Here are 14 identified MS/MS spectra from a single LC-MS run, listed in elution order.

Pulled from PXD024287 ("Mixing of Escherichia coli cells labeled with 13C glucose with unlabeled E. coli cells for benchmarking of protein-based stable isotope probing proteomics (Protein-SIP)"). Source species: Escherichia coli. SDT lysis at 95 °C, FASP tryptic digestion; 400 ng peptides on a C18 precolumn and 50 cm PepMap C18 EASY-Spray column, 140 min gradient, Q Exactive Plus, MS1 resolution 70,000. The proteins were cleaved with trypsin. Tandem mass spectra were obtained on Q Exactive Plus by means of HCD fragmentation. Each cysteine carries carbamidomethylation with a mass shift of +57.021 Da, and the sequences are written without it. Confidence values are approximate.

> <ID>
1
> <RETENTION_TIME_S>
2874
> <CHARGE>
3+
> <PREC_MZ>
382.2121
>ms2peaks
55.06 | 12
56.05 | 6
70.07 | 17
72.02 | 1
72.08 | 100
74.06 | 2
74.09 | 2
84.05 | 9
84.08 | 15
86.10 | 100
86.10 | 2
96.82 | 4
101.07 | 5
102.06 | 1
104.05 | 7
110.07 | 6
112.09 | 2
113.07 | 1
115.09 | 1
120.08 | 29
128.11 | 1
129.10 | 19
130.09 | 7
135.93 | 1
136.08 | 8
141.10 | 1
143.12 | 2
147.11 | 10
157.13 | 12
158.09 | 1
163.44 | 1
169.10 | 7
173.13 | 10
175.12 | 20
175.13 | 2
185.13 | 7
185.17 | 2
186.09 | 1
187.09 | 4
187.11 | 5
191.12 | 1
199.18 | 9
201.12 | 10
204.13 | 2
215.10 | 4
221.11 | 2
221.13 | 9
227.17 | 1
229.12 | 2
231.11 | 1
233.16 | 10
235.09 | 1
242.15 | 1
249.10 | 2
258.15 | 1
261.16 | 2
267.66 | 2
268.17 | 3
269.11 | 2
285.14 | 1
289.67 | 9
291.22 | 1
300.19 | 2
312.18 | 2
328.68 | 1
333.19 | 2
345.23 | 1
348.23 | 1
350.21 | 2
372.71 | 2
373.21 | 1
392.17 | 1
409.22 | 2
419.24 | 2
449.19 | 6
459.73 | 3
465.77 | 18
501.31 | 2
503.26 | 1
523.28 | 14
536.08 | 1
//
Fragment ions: 175.12 [y1] | 419.24 [y3] | 409.22 [y6++] | 465.77 [y7++] | 523.28 [y8++] | 215.10 [b2] | 158.09 [y1-NH3] | 187.11 [a2] | 300.19 [a3] | 201.12 [int DL-CO] | 229.12 [int DL] | 242.15 [int LQ] | 70.07 [immonium P] | 72.08 [immonium V] | 84.05 [immonium Q-NH3] | 86.10 [immonium L/I] | 101.07 [immonium Q] | 112.09 [immonium R-NH3] | 120.08 [immonium F]
Assignment: VDLQNRPFR
Certainty: fairly confident, 95%

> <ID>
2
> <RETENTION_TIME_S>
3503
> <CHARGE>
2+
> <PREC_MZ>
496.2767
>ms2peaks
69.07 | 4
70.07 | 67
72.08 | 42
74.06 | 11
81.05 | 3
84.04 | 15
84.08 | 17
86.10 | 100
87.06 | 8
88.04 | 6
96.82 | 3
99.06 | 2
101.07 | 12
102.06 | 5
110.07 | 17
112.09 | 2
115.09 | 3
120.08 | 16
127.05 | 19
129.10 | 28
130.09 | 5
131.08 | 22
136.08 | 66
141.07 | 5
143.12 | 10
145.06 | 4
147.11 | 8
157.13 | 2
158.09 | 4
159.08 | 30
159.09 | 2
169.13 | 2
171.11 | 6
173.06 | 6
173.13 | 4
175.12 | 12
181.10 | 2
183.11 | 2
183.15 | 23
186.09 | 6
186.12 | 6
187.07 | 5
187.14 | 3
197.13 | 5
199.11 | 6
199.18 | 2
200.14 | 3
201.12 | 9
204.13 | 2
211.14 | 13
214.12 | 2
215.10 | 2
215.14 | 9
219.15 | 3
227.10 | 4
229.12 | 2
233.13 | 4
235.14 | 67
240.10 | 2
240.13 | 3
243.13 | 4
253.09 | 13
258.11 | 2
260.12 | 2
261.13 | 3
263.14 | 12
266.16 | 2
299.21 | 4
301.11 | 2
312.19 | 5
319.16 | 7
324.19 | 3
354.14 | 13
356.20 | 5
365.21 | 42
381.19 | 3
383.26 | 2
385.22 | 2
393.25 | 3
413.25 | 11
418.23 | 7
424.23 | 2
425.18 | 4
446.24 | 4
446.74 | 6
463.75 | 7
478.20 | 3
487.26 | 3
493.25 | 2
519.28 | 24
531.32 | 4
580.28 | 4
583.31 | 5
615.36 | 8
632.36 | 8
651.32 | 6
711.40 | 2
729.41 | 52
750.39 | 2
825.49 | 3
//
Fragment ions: 147.11 [y1] | 319.16 [y3] | 418.23 [y4] | 519.28 [y5] | 632.36 [y6] | 729.41 [y7] | 365.21 [y7++] | 446.74 [y8++] | 263.14 [b2] | 129.10 [y1-H2O] | 130.09 [y1-NH3] | 711.40 [y7-H2O] | 356.20 [y7-H2O++] | 235.14 [a2] | 145.06 [int GD-CO] | 173.06 [int GD] | 173.13 [int TV-CO] | 183.11 [int TV-H2O] | 183.15 [int PL-CO] | 187.14 [int LT-CO] | 197.13 [int LT-H2O] | 201.12 [int TV] | 211.14 [int PL] | 215.14 [int LT] | 233.13 [int YP-CO] | 261.13 [int YP] | 312.19 [int PLT] | 583.31 [int PLTVGD] | 70.07 [immonium P] | 72.08 [immonium V] | 74.06 [immonium T] | 84.08 [immonium K-NH3] | 86.10 [immonium L/I] | 88.04 [immonium D] | 136.08 [immonium Y]
Assignment: VYPLTVGDK
Certainty: confident, 98%

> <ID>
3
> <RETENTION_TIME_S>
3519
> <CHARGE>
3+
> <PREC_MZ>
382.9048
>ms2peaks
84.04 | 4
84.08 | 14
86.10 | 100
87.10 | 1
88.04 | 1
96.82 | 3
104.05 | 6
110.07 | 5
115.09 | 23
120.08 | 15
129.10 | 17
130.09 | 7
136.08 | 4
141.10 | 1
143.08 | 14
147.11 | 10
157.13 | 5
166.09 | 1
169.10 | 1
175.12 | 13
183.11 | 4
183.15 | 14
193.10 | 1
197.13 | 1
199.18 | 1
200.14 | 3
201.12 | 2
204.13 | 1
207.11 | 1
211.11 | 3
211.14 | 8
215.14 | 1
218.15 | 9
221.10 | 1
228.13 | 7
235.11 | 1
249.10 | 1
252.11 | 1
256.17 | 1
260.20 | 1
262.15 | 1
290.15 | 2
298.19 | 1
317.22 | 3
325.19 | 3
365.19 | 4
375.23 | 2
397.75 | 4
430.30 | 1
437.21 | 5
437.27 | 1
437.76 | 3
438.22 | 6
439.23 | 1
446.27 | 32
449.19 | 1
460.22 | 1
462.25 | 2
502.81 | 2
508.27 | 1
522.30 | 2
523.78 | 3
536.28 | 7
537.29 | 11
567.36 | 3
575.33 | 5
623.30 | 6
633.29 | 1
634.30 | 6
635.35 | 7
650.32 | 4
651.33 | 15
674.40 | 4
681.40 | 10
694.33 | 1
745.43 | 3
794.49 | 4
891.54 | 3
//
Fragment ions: 147.11 [y1] | 218.15 [y2] | 317.22 [y3] | 430.30 [y4] | 567.36 [y5] | 681.40 [y6] | 794.49 [y7] | 397.75 [y7++] | 891.54 [y8] | 446.27 [y8++] | 502.81 [y9++] | 143.08 [b2] | 256.17 [b3] | 129.10 [y1-H2O] | 130.09 [y1-NH3] | 200.14 [y2-H2O] | 201.12 [y2-NH3] | 437.76 [y8-NH3++] | 115.09 [a2] | 183.15 [int LP-CO] | 211.14 [int LP] | 228.13 [int LN] | 252.11 [int NH] | 325.19 [int PLN] | 365.19 [int LNH] | 462.25 [int PLNH] | 575.33 [int PLNHL] | 674.40 [int PLNHLV] | 84.08 [immonium K-NH3] | 86.10 [immonium L/I] | 110.07 [immonium H]
Assignment: AALPLNHLVAK
Certainty: confident, 99%

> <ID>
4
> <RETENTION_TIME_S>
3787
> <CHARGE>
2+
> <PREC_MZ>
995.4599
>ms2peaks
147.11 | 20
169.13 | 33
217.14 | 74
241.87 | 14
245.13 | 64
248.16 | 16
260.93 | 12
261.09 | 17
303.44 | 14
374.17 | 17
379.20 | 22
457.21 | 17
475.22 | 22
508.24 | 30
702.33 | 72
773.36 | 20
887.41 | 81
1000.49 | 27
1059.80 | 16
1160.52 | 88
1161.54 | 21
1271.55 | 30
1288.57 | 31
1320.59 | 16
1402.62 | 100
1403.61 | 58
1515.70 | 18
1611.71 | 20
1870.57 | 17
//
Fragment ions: 147.11 [y1] | 248.16 [y2] | 379.20 [y3] | 508.24 [y4] | 702.33 [y6] | 773.36 [y7] | 887.41 [y8] | 1000.49 [y9] | 1160.52 [y10] | 1288.57 [y11] | 1402.62 [y12] | 1515.70 [y13] | 245.13 [b2] | 374.17 [b3] | 475.22 [b4] | 1611.71 [b14] | 1271.55 [y11-NH3] | 457.21 [b4-H2O] | 217.14 [a2] | 261.09 [int ME]
Assignment: LMETLNQCINAGHEMTK
Certainty: confident, 99%

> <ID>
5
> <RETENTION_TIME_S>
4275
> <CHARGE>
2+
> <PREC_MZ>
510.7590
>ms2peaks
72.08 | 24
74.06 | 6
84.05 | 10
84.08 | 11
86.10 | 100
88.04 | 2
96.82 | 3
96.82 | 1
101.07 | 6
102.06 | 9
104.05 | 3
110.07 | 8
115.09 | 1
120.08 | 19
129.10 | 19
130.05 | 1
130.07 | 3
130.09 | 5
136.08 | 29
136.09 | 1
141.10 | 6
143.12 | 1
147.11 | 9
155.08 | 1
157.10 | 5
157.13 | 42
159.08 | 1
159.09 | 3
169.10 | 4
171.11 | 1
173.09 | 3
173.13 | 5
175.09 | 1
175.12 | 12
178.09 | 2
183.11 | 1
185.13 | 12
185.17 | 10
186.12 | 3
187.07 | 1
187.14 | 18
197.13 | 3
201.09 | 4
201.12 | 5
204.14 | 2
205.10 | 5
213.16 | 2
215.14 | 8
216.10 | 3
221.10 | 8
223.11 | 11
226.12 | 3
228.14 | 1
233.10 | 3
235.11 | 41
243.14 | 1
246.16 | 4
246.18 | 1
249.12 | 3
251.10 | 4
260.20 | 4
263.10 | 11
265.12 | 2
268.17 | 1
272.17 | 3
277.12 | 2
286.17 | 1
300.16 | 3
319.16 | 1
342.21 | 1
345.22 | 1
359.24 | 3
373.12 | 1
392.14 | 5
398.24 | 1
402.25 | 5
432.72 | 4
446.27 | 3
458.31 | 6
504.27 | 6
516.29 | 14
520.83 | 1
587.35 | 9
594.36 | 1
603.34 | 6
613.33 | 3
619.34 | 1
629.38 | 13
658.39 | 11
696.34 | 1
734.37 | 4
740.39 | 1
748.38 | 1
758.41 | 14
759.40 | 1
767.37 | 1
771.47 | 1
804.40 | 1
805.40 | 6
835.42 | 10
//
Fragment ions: 175.12 [y1] | 345.22 [y3] | 402.25 [y4] | 516.29 [y5] | 629.38 [y6] | 758.41 [y7] | 263.10 [b2] | 392.14 [b3] | 740.39 [y7-H2O] | 88.04 [a1] | 235.11 [a2] | 228.14 [int GGI] | 84.05 [immonium E-H2O] | 86.10 [immonium L/I] | 102.06 [immonium E] | 120.08 [immonium F]
Assignment: DFELNGGIR
Certainty: confident, 99%

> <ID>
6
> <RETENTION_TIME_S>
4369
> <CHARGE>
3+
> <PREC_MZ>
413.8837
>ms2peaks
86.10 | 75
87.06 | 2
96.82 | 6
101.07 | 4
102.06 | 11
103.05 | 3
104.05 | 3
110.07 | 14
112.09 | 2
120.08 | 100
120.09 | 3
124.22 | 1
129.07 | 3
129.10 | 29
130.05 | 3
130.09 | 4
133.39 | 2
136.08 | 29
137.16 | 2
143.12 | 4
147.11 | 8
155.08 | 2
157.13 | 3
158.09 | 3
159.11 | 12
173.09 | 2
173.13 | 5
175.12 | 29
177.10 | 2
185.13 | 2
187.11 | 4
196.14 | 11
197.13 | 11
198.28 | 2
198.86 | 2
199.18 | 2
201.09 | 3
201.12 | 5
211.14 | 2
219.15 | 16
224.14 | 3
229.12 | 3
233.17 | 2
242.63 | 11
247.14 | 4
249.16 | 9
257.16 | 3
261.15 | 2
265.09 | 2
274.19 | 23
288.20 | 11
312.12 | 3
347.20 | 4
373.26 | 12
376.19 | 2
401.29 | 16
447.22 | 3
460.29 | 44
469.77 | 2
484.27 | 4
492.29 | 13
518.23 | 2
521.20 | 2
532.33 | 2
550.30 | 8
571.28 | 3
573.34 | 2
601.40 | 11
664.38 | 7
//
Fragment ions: 175.12 [y1] | 274.19 [y2] | 373.26 [y3] | 460.29 [y4] | 664.38 [y6] | 247.14 [b2] | 376.19 [b3] | 447.22 [b4] | 158.09 [y1-NH3] | 257.16 [y2-NH3] | 219.15 [a2] | 102.06 [immonium E] | 112.09 [immonium R-NH3] | 120.08 [immonium F]
Assignment: FVEAEGFSVVR
Certainty: confident, 99%

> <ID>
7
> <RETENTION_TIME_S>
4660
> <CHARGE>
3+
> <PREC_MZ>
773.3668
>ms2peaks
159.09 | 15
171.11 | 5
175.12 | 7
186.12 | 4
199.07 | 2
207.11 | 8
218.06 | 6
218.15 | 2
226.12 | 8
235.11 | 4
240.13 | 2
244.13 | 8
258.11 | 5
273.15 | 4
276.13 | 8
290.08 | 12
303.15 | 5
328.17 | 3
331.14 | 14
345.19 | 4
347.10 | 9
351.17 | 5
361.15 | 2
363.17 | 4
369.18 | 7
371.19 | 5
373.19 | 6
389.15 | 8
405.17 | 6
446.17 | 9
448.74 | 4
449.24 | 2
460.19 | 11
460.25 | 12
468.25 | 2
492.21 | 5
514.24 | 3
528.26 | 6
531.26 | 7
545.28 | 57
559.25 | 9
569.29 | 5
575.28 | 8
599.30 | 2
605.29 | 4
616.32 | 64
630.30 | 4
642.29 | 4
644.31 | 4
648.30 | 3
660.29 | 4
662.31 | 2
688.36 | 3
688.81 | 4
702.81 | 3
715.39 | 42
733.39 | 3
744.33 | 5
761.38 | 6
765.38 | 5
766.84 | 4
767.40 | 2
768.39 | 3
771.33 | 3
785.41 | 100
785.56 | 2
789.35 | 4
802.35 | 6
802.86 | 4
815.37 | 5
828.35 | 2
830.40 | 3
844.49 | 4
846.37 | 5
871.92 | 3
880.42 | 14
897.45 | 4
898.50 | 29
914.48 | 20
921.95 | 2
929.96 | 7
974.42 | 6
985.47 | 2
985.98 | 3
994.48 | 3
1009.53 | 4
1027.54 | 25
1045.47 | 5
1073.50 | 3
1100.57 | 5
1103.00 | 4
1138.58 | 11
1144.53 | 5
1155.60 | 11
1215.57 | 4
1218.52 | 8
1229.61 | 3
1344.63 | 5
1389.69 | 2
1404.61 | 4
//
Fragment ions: 175.12 [y1] | 545.28 [y4] | 273.15 [y4++] | 616.32 [y5] | 715.39 [y6] | 914.48 [y8] | 1100.57 [y9] | 1229.61 [y10] | 1344.63 [y11] | 765.38 [y13++] | 880.42 [y15++] | 929.96 [y16++] | 994.48 [y17++] | 1103.00 [y19++] | 171.11 [b2] | 331.14 [b3] | 460.19 [b4] | 559.25 [b5] | 789.35 [b7] | 846.37 [b8] | 1218.52 [b11] | 1404.61 [b12] | 702.81 [b12++] | 766.84 [b13++] | 802.35 [b14++] | 528.26 [y4-NH3] | 599.30 [y5-NH3] | 897.45 [y8-NH3] | 448.74 [y8-H2O++] | 449.24 [y8-NH3++] | 871.92 [y15-NH3++] | 985.47 [y17-H2O++] | 985.98 [y17-NH3++] | 642.29 [b6-H2O] | 771.33 [b7-H2O] | 828.35 [b8-H2O] | 303.15 [a3] | 531.26 [a5] | 186.12 [int GK] | 218.06 [int GC] | 290.08 [int CE] | 347.10 [int GCE] | 389.15 [int CEV] | 446.17 [int GCEV] | 159.09 [immonium W]
Assignment: LGCEVTEGKDEWQAVAPSWR
Certainty: confident, 99%
Probably co-isolated: GVSFQELPIDGNAAK, 2+, precursor 773.40. Ions: 218.15 [y2] | 244.13 [b3] | 460.25 [y5] | 575.28 [y6] | 648.30 [b6] | 688.36 [y7] | 761.38 [b7] | 785.41 [y8] | 898.50 [y9] | 1027.54 [y10] | 1155.60 [y11] | 1389.69 [y13]

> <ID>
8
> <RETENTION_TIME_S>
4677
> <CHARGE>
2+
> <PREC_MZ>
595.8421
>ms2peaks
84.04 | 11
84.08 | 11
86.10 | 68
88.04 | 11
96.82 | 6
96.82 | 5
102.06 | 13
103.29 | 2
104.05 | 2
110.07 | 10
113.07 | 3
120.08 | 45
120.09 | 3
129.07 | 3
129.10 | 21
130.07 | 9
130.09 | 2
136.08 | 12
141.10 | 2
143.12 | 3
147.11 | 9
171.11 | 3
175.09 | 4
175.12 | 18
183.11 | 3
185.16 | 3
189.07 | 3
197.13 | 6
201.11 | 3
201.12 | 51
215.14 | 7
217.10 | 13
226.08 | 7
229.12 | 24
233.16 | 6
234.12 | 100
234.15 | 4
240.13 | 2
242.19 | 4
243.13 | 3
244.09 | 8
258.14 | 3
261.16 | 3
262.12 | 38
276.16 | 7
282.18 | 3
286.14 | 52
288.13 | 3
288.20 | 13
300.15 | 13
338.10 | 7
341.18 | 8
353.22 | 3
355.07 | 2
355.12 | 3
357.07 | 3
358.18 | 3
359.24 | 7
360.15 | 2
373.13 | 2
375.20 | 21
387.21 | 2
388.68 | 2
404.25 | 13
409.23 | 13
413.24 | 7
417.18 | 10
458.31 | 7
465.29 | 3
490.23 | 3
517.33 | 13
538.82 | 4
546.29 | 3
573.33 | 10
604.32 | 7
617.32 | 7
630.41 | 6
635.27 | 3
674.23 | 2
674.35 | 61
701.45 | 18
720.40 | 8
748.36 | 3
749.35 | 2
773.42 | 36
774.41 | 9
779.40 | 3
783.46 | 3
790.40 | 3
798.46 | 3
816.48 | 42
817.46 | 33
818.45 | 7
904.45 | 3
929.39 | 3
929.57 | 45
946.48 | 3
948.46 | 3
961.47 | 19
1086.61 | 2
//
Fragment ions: 147.11 [y1] | 276.16 [y2] | 404.25 [y3] | 517.33 [y4] | 630.41 [y5] | 701.45 [y6] | 816.48 [y7] | 929.57 [y8] | 465.29 [y8++] | 538.82 [y9++] | 262.12 [b2] | 375.20 [b3] | 490.23 [b4] | 674.35 [b6] | 129.10 [y1-H2O] | 130.09 [y1-NH3] | 258.14 [y2-H2O] | 358.18 [b3-NH3] | 234.12 [a2] | 201.12 [int ID-CO] | 229.12 [int ID] | 233.16 [int FI-CO] | 242.19 [int IK] | 261.16 [int FI] | 300.15 [int IDA] | 413.24 [int IDAI] | 84.04 [immonium E-H2O] | 84.08 [immonium K-NH3] | 86.10 [immonium L/I] | 88.04 [immonium D] | 102.06 [immonium E] | 120.08 [immonium F]
Assignment: NFIDAIIKEK
Certainty: confident, 99%

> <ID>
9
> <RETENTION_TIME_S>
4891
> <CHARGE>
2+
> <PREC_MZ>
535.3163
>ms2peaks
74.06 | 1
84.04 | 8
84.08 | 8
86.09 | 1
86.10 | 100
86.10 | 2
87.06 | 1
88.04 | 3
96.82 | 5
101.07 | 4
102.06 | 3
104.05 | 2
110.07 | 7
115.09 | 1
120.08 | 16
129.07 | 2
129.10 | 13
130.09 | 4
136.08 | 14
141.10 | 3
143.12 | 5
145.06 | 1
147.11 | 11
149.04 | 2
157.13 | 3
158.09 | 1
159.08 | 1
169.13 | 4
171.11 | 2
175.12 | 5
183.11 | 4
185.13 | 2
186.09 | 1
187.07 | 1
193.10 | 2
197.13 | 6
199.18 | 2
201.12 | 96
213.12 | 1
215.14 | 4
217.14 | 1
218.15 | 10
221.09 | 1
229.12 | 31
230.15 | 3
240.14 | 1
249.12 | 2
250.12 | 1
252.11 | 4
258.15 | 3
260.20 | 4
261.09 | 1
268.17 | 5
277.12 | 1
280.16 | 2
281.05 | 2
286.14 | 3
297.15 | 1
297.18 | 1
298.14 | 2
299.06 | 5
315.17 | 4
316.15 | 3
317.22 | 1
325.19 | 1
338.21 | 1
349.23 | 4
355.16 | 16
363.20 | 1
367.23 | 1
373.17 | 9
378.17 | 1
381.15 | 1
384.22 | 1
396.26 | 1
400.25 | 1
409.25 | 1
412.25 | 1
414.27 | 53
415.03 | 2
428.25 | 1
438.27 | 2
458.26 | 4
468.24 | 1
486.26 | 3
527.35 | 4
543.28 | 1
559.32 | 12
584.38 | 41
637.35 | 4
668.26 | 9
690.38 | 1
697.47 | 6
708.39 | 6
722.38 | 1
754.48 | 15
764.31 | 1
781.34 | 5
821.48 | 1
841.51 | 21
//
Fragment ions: 147.11 [y1] | 218.15 [y2] | 317.22 [y3] | 414.27 [y4] | 527.35 [y5] | 584.38 [y6] | 349.23 [y7++] | 754.48 [y8] | 841.51 [y9] | 229.12 [b2] | 316.15 [b3] | 373.17 [b4] | 486.26 [b5] | 543.28 [b6] | 129.10 [y1-H2O] | 130.09 [y1-NH3] | 396.26 [y4-H2O] | 412.25 [y9-H2O++] | 298.14 [b3-H2O] | 355.16 [b4-H2O] | 468.24 [b5-H2O] | 88.04 [a1] | 201.12 [a2] | 458.26 [a5] | 143.12 [int GI-CO] | 145.06 [int SG] | 169.13 [int PV-CO] | 171.11 [int GI] | 197.13 [int PV] | 240.14 [int LSG-H2O] | 258.15 [int LSG] | 268.17 [int GIP] | 315.17 [int SGIG] | 367.23 [int GIPV] | 84.08 [immonium K-NH3] | 86.10 [immonium L/I]
Assignment: DLSGIGIPVAK
Certainty: confident, 99%
Probably co-isolated: NHETGELLATFELK, 3+, precursor 534.61. Ions: 252.11 [b2] | 260.20 [y2] | 381.15 [b3] | 637.35 [y5] | 668.26 [b6] | 708.39 [y6] | 821.48 [y7]

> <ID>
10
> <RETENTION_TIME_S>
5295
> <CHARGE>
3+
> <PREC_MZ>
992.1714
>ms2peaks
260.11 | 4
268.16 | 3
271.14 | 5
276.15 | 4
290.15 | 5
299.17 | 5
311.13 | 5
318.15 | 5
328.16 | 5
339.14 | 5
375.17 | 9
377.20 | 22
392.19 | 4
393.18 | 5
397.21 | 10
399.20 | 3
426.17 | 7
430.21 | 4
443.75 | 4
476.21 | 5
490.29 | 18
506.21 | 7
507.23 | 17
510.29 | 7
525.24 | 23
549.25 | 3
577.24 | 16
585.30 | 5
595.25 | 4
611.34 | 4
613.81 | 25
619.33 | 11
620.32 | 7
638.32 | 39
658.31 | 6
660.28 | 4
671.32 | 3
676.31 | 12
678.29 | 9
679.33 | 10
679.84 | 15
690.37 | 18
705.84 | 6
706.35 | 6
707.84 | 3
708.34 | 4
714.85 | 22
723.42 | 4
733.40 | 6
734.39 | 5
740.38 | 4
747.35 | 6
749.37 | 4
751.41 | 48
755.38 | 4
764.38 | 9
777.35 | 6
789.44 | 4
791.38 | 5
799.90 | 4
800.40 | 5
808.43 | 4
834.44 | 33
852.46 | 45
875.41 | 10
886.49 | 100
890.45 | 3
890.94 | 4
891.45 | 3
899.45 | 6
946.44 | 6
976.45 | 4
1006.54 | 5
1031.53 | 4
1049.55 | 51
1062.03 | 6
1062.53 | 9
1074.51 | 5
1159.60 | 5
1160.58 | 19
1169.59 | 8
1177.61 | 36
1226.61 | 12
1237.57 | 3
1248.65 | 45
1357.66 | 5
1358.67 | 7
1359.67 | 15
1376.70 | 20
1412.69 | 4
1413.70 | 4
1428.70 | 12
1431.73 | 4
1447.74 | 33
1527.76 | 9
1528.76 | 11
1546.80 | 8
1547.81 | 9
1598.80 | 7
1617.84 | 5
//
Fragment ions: 276.15 [y2] | 377.20 [y3] | 490.29 [y4] | 619.33 [y5] | 690.37 [y6] | 789.44 [y7] | 886.49 [y8] | 443.75 [y8++] | 1049.55 [y9] | 1177.61 [y10] | 1248.65 [y11] | 1376.70 [y12] | 1447.74 [y13] | 1546.80 [y14] | 1617.84 [y15] | 1062.03 [y20++] | 339.14 [b3] | 426.17 [b4] | 525.24 [b5] | 638.32 [b6] | 751.41 [b7] | 852.46 [b8] | 1006.54 [b10] | 1169.59 [b11] | 585.30 [b11++] | 1226.61 [b12] | 613.81 [b12++] | 1357.66 [b13] | 679.33 [b13++] | 1428.70 [b14] | 714.85 [b14++] | 1527.76 [b15] | 764.38 [b15++] | 1598.80 [b16] | 799.90 [b16++] | 899.45 [b18++] | 1031.53 [y9-H2O] | 1159.60 [y10-H2O] | 1160.58 [y10-NH3] | 1359.67 [y12-NH3] | 507.23 [b5-H2O] | 733.40 [b7-H2O] | 834.44 [b8-H2O] | 705.84 [b14-H2O++] | 755.38 [b15-H2O++] | 890.45 [b18-H2O++] | 890.94 [b18-NH3++] | 723.42 [a7] | 260.11 [int GMA] | 268.16 [int PVA] | 271.14 [int AQA] | 299.17 [int VAQ] | 318.15 [int PGY] | 328.16 [int QAQ] | 375.17 [int PGYG] | 397.21 [int PVAE] | 399.20 [int AQAQ] | 506.21 [int PGYGM] | 510.29 [int PVAEI] | 577.24 [int PGYGMA] | 611.34 [int PVAEIT] | 679.84 [b13++ iso1] | 706.35 [b14-H2O++ iso1] | 800.40 [b16++ iso1] | 1062.53 [y20++ iso1] | 1358.67 [b13 iso1] | 1528.76 [b15 iso1] | 1547.81 [y14 iso1]
Assignment: NSHSVIITPGYGMAVAQAQYPVAEITEK
Certainty: confident, 99%

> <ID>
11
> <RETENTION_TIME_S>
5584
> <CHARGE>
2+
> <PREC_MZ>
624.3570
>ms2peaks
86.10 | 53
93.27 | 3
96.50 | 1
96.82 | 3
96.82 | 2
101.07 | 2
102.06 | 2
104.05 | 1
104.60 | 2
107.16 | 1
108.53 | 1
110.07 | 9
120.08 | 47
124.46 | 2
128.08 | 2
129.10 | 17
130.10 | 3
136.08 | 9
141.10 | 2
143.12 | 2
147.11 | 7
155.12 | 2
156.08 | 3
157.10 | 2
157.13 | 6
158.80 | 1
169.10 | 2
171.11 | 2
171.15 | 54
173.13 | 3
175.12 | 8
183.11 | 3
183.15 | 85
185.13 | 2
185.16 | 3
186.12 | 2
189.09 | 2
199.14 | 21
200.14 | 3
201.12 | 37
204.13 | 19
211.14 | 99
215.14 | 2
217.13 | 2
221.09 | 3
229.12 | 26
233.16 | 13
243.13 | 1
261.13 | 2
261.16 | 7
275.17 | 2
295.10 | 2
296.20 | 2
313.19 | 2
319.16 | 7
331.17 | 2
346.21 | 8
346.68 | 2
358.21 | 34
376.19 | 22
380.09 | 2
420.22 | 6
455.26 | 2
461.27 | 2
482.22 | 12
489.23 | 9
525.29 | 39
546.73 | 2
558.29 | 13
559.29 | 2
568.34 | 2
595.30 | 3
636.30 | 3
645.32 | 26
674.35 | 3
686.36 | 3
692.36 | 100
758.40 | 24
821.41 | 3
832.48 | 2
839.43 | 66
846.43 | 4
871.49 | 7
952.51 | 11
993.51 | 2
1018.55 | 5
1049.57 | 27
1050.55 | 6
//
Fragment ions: 147.11 [y1] | 204.13 [y2] | 319.16 [y3] | 482.22 [y4] | 595.30 [y5] | 692.36 [y6] | 346.68 [y6++] | 839.43 [y7] | 420.22 [y7++] | 952.51 [y8] | 1049.57 [y9] | 525.29 [y9++] | 199.14 [b2] | 296.20 [b3] | 129.10 [y1-H2O] | 186.12 [y2-H2O] | 674.35 [y6-H2O] | 821.41 [y7-H2O] | 171.15 [a2] | 183.15 [int PL-CO] | 211.14 [int PL] | 233.16 [int LF-CO] | 261.16 [int LF] | 358.21 [int PLF] | 455.26 [int PLFP] | 489.23 [int PIYD] | 86.10 [immonium L/I] | 120.08 [immonium F] | 136.08 [immonium Y]
Assignment: VVPLFPIYDGK
Certainty: confident, 99%

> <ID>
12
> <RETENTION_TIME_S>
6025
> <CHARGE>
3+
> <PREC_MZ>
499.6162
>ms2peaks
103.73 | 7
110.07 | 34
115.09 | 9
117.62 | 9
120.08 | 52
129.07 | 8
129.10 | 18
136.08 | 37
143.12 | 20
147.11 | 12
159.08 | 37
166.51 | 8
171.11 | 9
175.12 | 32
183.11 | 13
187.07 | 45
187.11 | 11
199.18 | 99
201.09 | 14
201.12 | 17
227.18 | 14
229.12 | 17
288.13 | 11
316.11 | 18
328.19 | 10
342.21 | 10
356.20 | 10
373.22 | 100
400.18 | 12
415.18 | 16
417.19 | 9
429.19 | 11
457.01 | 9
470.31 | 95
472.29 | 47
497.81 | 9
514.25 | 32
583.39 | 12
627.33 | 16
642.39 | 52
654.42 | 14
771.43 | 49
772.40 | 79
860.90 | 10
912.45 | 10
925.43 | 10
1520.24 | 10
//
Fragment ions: 175.12 [y1] | 373.22 [y3] | 187.11 [y3++] | 472.29 [y4] | 642.39 [y6] | 187.07 [b2] | 316.11 [b3] | 415.18 [b4] | 514.25 [b5] | 627.33 [b6] | 356.20 [y3-NH3] | 159.08 [a2] | 328.19 [int EVV]
Assignment: DAEVVLVEGLVPTR
Certainty: confident, 99%

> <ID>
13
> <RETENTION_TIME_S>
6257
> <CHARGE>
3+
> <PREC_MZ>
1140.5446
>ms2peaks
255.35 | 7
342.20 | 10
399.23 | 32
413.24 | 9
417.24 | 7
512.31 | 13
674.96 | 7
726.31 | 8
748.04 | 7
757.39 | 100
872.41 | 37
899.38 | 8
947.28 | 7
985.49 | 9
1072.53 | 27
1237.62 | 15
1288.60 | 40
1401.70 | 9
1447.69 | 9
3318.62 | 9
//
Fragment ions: 417.24 [y3] | 757.39 [y6] | 872.41 [y7] | 985.49 [y8] | 1072.53 [y9] | 1288.60 [y11] | 1401.70 [y12] | 342.20 [b3] | 413.24 [b4] | 512.31 [b5] | 1237.62 [b12] | 399.23 [int LDAV]
Assignment: ILDAVPAGHDFTPLM[+15.9949]TCYLTDSLDPNELER
Certainty: fairly confident, 90%

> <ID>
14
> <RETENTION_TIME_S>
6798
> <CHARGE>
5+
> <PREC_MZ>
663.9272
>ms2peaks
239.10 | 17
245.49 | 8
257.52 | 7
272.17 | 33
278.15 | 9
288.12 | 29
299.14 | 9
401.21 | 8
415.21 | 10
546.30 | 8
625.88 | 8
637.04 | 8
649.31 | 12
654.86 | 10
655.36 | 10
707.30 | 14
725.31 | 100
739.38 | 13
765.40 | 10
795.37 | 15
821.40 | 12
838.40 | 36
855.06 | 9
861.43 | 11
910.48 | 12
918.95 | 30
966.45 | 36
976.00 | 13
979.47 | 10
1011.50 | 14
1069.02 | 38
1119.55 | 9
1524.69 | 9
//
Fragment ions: 278.15 [y2] | 415.21 [y3] | 649.31 [y5] | 739.38 [y12++] | 861.43 [y14++] | 918.95 [y15++] | 725.31 [b8] | 966.45 [b10] | 707.30 [b8-H2O] | 288.12 [int TDA] | 401.21 [int LTDA]
Assignment: TPPGAGDEIQLTDAIDMLIEKETVEAYHMK
Certainty: fairly confident, 90%